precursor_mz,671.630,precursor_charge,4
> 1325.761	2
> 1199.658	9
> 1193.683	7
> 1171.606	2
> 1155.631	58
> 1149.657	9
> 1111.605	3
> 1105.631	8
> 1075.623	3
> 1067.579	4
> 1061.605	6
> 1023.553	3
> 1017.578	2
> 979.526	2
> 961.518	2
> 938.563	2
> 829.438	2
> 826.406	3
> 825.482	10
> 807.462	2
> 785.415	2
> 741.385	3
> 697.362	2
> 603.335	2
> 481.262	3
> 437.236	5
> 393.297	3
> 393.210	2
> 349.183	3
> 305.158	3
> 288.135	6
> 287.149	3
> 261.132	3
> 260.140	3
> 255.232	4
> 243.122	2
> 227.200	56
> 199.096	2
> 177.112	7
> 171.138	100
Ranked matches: {"TWLPAGEALLQMIAIHLPSPVVAQK": 0.60}
Precursor neutral mass: 2682.491 Da
Peak annotations: y8 at 825.482, y9 +L at 938.563, y10 +H at 1075.623, b2 +TW at 288.135, b8 at 826.406, y8-H2O at 807.462, b21-NH3++ at 1111.605, a2 at 260.140

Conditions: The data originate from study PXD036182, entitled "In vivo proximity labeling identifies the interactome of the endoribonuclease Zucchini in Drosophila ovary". The biological source of the sample is Drosophila melanogaster. Recorded for this sample: material: ovary; genotype: transgenic Zucchini-TurboID; treatment: bait: Zucchini-TurboID; extract: streptavidin-enriched biotinylated peptides. Protease used: trypsin. MS instrument: Orbitrap Eclipse | fragmentation: HCD.